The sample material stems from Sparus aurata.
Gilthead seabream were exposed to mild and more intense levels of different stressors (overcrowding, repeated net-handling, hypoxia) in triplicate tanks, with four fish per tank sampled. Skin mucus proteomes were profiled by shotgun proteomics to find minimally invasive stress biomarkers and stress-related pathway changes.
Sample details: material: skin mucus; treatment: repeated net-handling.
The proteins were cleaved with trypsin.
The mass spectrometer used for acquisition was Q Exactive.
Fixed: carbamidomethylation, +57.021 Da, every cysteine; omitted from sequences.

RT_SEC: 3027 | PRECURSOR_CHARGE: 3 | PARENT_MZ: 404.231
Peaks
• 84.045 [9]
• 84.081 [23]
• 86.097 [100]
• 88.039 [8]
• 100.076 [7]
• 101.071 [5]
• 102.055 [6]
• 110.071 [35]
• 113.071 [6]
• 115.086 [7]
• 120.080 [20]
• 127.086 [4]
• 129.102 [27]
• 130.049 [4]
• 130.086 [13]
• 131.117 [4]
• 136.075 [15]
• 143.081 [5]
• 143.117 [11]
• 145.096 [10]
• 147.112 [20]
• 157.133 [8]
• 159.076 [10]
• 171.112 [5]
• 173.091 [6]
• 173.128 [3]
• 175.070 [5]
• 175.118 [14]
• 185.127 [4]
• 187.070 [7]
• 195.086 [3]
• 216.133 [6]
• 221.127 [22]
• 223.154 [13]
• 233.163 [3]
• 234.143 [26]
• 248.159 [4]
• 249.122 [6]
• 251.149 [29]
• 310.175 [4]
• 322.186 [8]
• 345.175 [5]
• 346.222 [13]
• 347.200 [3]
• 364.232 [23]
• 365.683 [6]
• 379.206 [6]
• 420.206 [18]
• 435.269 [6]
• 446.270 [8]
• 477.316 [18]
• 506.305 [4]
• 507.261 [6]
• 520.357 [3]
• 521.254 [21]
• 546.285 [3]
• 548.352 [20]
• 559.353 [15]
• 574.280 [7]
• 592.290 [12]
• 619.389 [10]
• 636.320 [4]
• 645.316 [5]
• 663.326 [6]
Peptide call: HLILAAATGESK
How sure: 99%
Monoisotopic mass: 1209.6717 Da | Share of listed intensity explained: 69% | Cleavages seen: 9 of 11 | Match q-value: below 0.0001 | Observed mass: 1209.671 Da
Marked peaks:
mz,ion
86.097,imm. L/I
110.071,imm. H
251.149,b2
129.102,y1-H2O
234.143,y2
84.081,imm. K-NH3
364.232,b3
521.254,y5
147.112,y1
548.352,b5
477.316,b4
420.206,y4
346.222,b3-H2O
223.154,a2
130.086,y1-NH3
592.290,y6
159.076,int. TG
619.389,b6
84.045,imm. E-H2O
157.133,int. LA-CO
115.086,int. AA-CO
574.280,y6-H2O
187.070,int. GE
173.091,y3-H2O²⁺
102.055,imm. E
663.326,y7
216.133,y2-H2O
645.316,y7-H2O
143.081,int. AA
345.175,y3-H2O
185.127,int. LA
520.357,a5